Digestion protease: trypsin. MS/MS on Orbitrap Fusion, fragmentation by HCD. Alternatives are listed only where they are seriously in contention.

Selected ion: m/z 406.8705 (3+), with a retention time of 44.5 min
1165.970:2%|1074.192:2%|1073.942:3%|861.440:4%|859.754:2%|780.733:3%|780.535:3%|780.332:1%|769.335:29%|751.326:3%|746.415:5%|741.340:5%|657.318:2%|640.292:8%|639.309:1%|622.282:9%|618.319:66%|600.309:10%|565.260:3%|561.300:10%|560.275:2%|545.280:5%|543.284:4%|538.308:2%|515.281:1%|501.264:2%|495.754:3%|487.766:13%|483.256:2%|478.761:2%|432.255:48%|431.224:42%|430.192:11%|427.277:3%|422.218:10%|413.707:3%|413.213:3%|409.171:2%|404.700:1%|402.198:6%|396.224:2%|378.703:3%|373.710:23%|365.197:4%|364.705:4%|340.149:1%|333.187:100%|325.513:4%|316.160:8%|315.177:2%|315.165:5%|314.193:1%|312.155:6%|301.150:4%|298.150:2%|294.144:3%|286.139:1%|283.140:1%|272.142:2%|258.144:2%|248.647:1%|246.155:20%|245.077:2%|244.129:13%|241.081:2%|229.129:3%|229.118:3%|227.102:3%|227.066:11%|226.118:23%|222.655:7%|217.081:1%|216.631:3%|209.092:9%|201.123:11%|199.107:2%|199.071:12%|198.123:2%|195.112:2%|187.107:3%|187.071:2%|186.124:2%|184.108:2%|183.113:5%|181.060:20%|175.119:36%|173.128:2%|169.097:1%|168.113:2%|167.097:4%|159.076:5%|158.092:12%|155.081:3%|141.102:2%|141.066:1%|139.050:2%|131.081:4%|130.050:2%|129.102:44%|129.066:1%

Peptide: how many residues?
Length: 11 residues.

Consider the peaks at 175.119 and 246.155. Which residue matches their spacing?
Measured gap 71.036 versus residue mass 71.037: a match to alanine (A).

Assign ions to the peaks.
131.081 -> internal SA-CO, 141.066 -> internal SA-H2O, 158.092 -> y1-NH3, 159.076 -> internal SA, 167.097 -> y3^2, 169.097 -> internal VS-H2O, 175.119 -> y1, 186.124 -> internal KG, 187.071 -> internal GE, 187.107 -> internal VS, 201.123 -> internal DI-CO, 216.631 -> y4^2, 217.081 -> a2, 227.066 -> b2-H2O, 229.118 -> internal DI, 229.129 -> y2-NH3, 244.129 -> internal DK, 245.077 -> b2, 246.155 -> y2, 258.144 -> internal VSA, 286.139 -> internal GEV, 301.150 -> internal DKG, 315.165 -> internal KGE, 315.177 -> y3-H2O, 316.160 -> y3-NH3, 325.513 -> y9^3, 333.187 -> y3, 340.149 -> b3-H2O, 364.705 -> y7-H2O^2, 365.197 -> y7-NH3^2, 373.710 -> y7^2, 422.218 -> y8-H2O^2, 430.192 -> internal DKGE, 431.224 -> y8^2, 432.255 -> y4, 478.761 -> y9-H2O^2, 487.766 -> y9^2, 543.284 -> y5-H2O, 545.280 -> y10^2, 561.300 -> y5, 600.309 -> y6-H2O, 618.319 -> y6, 640.292 -> b6-H2O, 746.415 -> y7, 769.335 -> b7-H2O, 861.440 -> y8

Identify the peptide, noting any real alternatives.
EDIDKGEVSAR
Confidence: almost certain, 99%
Alternatives: n/a